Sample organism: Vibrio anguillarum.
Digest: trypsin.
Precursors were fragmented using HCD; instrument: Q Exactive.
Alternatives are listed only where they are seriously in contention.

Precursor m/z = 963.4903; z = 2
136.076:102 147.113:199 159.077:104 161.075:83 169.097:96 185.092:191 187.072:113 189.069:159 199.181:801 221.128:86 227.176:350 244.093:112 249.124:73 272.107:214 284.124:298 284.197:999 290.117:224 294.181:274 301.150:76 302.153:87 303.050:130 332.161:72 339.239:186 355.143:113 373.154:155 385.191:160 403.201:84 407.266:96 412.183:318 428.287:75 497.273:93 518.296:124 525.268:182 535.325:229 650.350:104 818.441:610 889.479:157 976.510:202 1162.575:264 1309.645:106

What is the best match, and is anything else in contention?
{"IIGMTTFGESAPADQLFK": "high"}

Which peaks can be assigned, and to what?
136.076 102 ?
147.113 199 y1
159.077 104 int(SA)
161.075 83 int(GM-CO)
169.097 96 int(AP)
185.092 191 ?
187.072 113 int(GE)
189.069 159 int(GM)
199.181 801 a2
221.128 86 int(TF-CO)
227.176 350 b2
244.093 112 int(DQ)
249.124 73 int(TF)
272.107 214 int(GMT-H2O)
284.124 298 int(PAD)
284.197 999 b3
290.117 224 int(GMT)
294.181 274 y2
301.150 76 ?
302.153 87 int(IGM)
303.050 130 ?
332.161 72 ?
339.239 186 ?
355.143 113 ?
373.154 155 ?
385.191 160 ?
403.201 84 int(IGMT)
407.266 96 y3
412.183 318 int(PADQ)
428.287 75 ?
497.273 93 ?
518.296 124 y4-NH3
525.268 182 int(PADQL)
535.325 229 y4
650.350 104 y5
818.441 610 y7
889.479 157 y8
976.510 202 y9
1162.575 264 y11
1309.645 106 y12

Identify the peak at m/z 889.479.
At m/z 889.479: y8, corresponding to the last 8 residues (APADQLFK), charge 1+.

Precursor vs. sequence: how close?
+2.9 ppm, based on a calculated m/z of 963.4875.

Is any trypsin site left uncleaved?
No site was missed.

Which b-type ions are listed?
b2 and b3.